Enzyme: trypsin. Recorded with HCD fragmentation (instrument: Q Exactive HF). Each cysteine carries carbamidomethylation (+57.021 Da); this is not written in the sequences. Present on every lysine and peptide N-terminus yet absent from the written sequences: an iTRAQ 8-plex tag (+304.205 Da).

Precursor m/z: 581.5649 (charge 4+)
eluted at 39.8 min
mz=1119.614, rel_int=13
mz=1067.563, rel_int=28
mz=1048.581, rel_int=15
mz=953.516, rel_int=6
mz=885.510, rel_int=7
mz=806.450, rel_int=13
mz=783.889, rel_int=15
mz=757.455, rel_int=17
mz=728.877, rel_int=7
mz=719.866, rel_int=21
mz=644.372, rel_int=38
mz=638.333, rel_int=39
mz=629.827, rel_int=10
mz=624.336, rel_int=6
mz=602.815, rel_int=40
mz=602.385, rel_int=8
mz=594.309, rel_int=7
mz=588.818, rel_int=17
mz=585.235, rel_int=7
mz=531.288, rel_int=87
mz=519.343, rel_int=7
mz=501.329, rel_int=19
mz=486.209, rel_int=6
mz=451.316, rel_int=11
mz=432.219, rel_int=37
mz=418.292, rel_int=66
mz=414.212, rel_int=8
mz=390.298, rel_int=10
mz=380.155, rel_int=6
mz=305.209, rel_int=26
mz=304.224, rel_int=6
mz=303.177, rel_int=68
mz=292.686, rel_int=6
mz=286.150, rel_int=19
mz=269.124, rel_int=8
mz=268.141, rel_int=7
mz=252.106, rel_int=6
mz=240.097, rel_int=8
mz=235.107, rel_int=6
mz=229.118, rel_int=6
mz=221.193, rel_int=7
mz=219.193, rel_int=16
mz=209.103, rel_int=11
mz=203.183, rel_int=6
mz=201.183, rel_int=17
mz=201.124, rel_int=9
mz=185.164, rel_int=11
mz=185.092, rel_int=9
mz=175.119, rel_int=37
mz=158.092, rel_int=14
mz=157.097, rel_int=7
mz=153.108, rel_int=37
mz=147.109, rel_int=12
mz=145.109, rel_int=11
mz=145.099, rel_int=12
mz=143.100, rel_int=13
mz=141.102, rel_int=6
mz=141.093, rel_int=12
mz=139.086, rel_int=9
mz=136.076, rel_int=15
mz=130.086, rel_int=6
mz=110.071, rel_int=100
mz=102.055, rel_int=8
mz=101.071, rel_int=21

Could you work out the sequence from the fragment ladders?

With m/z 581.5649 and charge 4+, the precursor has a neutral mass of 2322.230 Da.

y-ion ladder, read starting at the C-terminus, from H2O plus a proton (19.018):
y1 175.119: +156.101 = R
y2 303.177: +128.058 = Q
y3 432.219: +129.042 = E
y4 531.288: +99.069 = V
y5 644.372: +113.084 = L/I
y6 757.455: +113.083 = L/I
y7 885.510: +128.055 = Q
y8 1048.581: +163.071 = Y
y9 1119.614: +71.033 = A
Difference between MH+ and the last y ion: 1203.62 = residues left unassigned

b ladder from the N-terminus, baseline proton = 1.007:
b1 418.292: +417.285 = L/I with the terminal +304.21
b2 519.343: +101.051 = T
b(n) 806.450: +287.107 = a gap that could be T + W
b(n) 953.516: +147.066 = F
b(n) 1067.563: +114.047 = N

Given the precursor mass, the b ion at 1067.563 and the y ion at 1119.614 break bonds that are 137.07 apart: H

The steps fix LT[287.107]FNHAYQLLVEQR, where a mass stands for residues that they leave open. I and L are not distinguished.

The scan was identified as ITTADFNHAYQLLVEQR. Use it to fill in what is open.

The gap of 287.107 is TAD, calculated 287.112.
The peptide's calculated mass is 2322.227 Da.

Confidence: high
Annotated peaks: 101.07 Imm-Q, 102.06 Imm-E, 110.07 Imm-H, 136.08 Imm-Y, 158.09 y1-NH3, 175.12 y1, 201.12 internal VE-CO, 209.10 internal HA, 229.12 internal VE, 235.11 internal AY, 252.11 internal NH, 286.15 y2-NH3, 303.18 y2, 390.30 a1, 414.21 y3-H2O, 418.29 b1, 432.22 y3, 486.21 internal NHAY, 501.33 b2-H2O, 519.34 b2, 531.29 y4, 602.39 b3-H2O, 602.82 b8++, 638.33 b9++, 644.37 y5, 719.87 b10++, 757.46 y6, 783.89 b11++, 806.45 b5, 885.51 y7, 953.52 b6, 1048.58 y8, 1067.56 b7, 1119.61 y9